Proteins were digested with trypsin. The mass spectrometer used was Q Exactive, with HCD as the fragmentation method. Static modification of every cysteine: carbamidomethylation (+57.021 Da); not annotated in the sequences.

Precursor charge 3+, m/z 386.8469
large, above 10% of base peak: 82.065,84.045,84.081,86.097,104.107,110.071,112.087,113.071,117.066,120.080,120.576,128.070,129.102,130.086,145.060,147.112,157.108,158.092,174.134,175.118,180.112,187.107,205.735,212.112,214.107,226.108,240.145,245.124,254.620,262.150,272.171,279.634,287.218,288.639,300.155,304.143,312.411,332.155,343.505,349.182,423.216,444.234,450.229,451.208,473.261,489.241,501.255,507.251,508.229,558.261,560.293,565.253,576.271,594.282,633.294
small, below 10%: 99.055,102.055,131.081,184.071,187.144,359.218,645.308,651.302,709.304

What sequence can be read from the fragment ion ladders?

The precursor's neutral mass is 1157.519 Da, given m/z 386.8469 and charge 3+.

y ions in order from the C-terminus, measured from water plus a proton (19.018):
y1 175.118: +156.100 = R
y2 262.150: +87.032 = S
y3 349.182: +87.032 = S
y4 450.229: +101.047 = T
y5 507.251: +57.022 = G
y6 594.282: +87.031 = S
y7 651.302: +57.020 = G
From the last y ion up to MH+: 507.22 = a gap that this step does not resolve

b series read N-terminus first; origin at a proton (1.007):
b2 304.143: +303.136 = maybe M(+15.99) + R; order not shown
b3 451.208: +147.065 = F
b4 508.229: +57.021 = G
b5 565.253: +57.024 = G
b7 709.304: +144.051 = maybe G + S; order not shown

Together the steps give (303.136 Da)FGGSGTSSR, with each open stretch written as its mass.

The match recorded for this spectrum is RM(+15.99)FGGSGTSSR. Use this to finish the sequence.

Gap 303.136 -> RM(+15.99) (303.137)
Peptide mass: 1157.525 Da (calculated).

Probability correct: 0.99
Marked peaks: imm. F 120.080; y3 349.182; y1 175.118; b2 304.143; y2-NH3 245.124; y5 507.251; y4 450.229; b5-CH4SO 501.255; y5-H2O 489.241; b5 565.253; imm. R-NH3 112.087; y2 262.150; b4-CH4SO 444.234; b3 451.208; b4 508.229; y6-H2O 2+ 288.639; y3-NH3 332.155; y1-H2O 157.108; a3 423.216; y1-NH3 158.092; y7-H2O 633.294; b2-CH4SO 240.145; y6-H2O 576.271; b3 2+ 226.108; y6 594.282; int. GS-CO 117.066; b4 2+ 254.620; int. GS 145.060; b7-CH4SO 645.308; b7 709.304; y7 651.302